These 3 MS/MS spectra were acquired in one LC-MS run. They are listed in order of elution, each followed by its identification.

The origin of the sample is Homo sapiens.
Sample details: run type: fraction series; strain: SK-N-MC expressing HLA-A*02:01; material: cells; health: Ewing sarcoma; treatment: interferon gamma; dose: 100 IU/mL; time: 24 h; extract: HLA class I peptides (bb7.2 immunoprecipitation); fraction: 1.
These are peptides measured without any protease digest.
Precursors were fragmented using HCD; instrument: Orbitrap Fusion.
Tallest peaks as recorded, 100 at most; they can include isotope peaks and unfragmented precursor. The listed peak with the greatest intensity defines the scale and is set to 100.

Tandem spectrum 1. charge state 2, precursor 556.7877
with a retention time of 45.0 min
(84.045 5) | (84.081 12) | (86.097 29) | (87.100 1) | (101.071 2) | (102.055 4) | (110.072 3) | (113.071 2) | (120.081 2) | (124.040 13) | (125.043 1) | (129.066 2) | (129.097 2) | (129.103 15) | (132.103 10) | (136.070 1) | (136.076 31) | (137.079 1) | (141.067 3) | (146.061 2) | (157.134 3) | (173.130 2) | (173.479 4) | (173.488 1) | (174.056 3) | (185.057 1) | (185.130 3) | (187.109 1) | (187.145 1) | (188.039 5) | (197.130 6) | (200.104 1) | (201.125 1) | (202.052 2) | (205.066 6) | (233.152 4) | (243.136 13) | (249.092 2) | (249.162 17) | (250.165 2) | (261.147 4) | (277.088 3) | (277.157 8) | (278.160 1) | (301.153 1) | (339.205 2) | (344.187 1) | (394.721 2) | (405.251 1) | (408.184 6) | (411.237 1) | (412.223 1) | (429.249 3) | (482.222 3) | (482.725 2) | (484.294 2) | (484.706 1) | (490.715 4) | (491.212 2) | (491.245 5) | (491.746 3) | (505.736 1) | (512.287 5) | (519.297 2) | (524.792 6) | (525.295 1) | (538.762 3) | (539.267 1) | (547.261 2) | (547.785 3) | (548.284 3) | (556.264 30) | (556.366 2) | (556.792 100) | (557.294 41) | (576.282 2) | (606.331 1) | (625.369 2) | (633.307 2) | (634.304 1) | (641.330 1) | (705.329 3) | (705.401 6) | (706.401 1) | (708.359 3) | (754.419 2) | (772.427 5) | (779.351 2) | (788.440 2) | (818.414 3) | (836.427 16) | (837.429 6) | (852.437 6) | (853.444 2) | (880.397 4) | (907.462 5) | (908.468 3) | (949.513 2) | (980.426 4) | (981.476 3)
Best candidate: YLKNSVM[+15.9949]EL
P(correct): 99%
Calculated monoisotopic mass: 1111.5583 Da
Source protein: Exportin-5 (XPO5, Q9HAV4)
Peaks accounted for: 84.045 is immonium E-H2O; 84.081 is immonium K-NH3; 86.097 is immonium L/I; 87.100 is immonium L/I isotope; 102.055 is immonium E; 132.103 is y1; 136.076 is immonium Y; 137.079 is immonium Y isotope; 187.109 is int SV; 243.136 is y2-H2O; 249.092 is int M[+15.9949]E-CO; 249.162 is a2; 250.165 is a2 isotope; 261.147 is y2; 277.088 is int M[+15.9949]E; 277.157 is b2; 278.160 is b2 isotope; 301.153 is int NSV; 344.187 is y3-CH4SO; 405.251 is b3; 408.184 is y3; 429.249 is int KNSV; 491.245 is b8^2+; 491.746 is b8^2+ isotope; 519.297 is b4; 524.792 is p-CH4SO^2+; 525.295 is p-CH4SO^2+ isotope; 547.785 is p-H2O^2+; 548.284 is p-H2O^2+ isotope; 556.792 is p^2+; 557.294 is p^2+ isotope; 606.331 is b5; 705.401 is b6; 706.401 is b6 isotope; 772.427 is y7-CH4SO; 788.440 is b7-CH4SO; 818.414 is y7-H2O; 836.427 is y7; 837.429 is y7 isotope; 852.437 is b7; 853.444 is b7 isotope; 949.513 is y8; 981.476 is b8

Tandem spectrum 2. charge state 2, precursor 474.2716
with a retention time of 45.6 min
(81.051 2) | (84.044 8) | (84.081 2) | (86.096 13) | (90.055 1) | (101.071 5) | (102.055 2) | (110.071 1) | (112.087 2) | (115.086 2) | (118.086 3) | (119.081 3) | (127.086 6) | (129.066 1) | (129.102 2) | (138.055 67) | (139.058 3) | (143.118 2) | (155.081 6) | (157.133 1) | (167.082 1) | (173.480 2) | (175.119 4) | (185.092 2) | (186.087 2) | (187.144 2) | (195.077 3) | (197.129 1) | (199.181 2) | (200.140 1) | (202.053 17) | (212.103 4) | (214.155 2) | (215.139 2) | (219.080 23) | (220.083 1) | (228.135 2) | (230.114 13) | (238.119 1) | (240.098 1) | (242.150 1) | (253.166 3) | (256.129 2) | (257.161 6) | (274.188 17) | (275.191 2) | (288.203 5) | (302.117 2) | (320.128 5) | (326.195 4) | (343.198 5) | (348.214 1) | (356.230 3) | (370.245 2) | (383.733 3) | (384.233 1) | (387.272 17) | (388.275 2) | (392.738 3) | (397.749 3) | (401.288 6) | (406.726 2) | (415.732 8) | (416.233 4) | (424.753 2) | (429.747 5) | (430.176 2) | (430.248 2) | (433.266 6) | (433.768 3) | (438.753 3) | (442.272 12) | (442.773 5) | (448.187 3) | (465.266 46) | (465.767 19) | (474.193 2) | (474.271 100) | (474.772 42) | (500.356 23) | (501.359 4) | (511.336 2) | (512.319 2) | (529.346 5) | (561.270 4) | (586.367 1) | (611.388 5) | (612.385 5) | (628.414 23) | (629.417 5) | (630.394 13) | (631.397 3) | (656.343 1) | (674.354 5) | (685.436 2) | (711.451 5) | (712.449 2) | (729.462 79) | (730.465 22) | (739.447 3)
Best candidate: AM[+15.9949]TQIIRV
P(correct): 99%
Calculated monoisotopic mass: 946.5270 Da
Source protein: Nuclear transcription factor Y subunit alpha (NFYA, P23511)
Peaks accounted for: 84.044 is immonium Q-NH3; 86.096 is immonium L/I; 101.071 is immonium Q; 112.087 is immonium R-NH3; 118.086 is y1; 155.081 is b2-CH4SO; 212.103 is int TQ-H2O; 214.155 is int QI-CO; 219.080 is b2; 220.083 is b2 isotope; 230.114 is int TQ; 242.150 is int QI; 256.129 is b3-CH4SO; 257.161 is y2-NH3; 274.188 is y2; 275.191 is y2 isotope; 302.117 is b3-H2O; 320.128 is b3; 343.198 is int TQI; 356.230 is y6-H2O^2+; 370.245 is y3-NH3; 387.272 is y3; 388.275 is y3 isotope; 406.726 is b7-H2O^2+; 415.732 is b7^2+; 416.233 is b7^2+ isotope; 429.747 is y7-H2O^2+; 430.176 is b4-H2O; 430.248 is y7-H2O^2+ isotope; 438.753 is y7^2+; 442.272 is p-CH4SO^2+; 442.773 is p-CH4SO^2+ isotope; 448.187 is b4; 465.266 is p-H2O^2+; 465.767 is p-H2O^2+ isotope; 474.271 is p^2+; 474.772 is p^2+ isotope; 500.356 is y4; 501.359 is y4 isotope; 511.336 is int QIIR; 561.270 is b5; 611.388 is y5-NH3; 628.414 is y5; 629.417 is y5 isotope; 656.343 is b6-H2O; 674.354 is b6; 711.451 is y6-H2O; 712.449 is y6-H2O isotope; 729.462 is y6; 730.465 is y6 isotope

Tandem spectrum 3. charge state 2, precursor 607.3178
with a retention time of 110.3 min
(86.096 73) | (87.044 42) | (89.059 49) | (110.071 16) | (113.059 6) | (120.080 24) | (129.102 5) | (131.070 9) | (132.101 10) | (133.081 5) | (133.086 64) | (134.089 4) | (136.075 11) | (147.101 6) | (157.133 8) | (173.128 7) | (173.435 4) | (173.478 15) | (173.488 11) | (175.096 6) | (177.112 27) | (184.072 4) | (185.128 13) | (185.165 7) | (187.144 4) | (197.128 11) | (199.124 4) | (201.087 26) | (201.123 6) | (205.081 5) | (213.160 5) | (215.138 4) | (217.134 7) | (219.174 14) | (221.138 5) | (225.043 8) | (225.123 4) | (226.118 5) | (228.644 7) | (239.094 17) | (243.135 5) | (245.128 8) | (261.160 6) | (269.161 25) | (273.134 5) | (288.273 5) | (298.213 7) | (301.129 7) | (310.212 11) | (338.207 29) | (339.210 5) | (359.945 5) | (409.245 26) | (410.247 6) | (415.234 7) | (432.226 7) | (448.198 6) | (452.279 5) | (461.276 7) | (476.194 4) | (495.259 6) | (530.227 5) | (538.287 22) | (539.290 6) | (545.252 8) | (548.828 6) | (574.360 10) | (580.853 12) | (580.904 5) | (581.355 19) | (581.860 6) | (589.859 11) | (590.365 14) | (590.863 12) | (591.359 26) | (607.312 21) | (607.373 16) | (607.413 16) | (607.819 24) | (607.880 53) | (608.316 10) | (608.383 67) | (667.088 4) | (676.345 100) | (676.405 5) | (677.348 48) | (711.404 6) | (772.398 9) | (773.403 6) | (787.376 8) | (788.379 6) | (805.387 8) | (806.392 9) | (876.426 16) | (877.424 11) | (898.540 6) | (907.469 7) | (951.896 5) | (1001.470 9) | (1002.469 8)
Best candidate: [-17.0265]-QLIAEPFYHL
P(correct): 99%
Calculated monoisotopic mass: 1212.6179 Da
Source protein: Protein polybromo-1 (PBRM1, Q86U86)
Peaks accounted for: 86.096 is immonium L/I; 110.071 is immonium H; 120.080 is immonium F; 132.101 is y1; 136.075 is immonium Y; 197.128 is a2; 225.123 is b2; 269.161 is y2; 298.213 is int LIA; 310.212 is a3; 338.207 is b3; 339.210 is b3 isotope; 409.245 is b4; 410.247 is b4 isotope; 432.226 is y3; 448.198 is int FYH; 495.259 is y8^2+; 538.287 is b5; 539.290 is b5 isotope; 545.252 is int PFYH; 607.312 is p^2+; 607.819 is p^2+ isotope; 608.316 is p^2+ 2nd isotope; 676.345 is y5; 677.348 is y5 isotope; 787.376 is y6-H2O; 788.379 is y6-H2O isotope; 805.387 is y6; 876.426 is y7; 877.424 is y7 isotope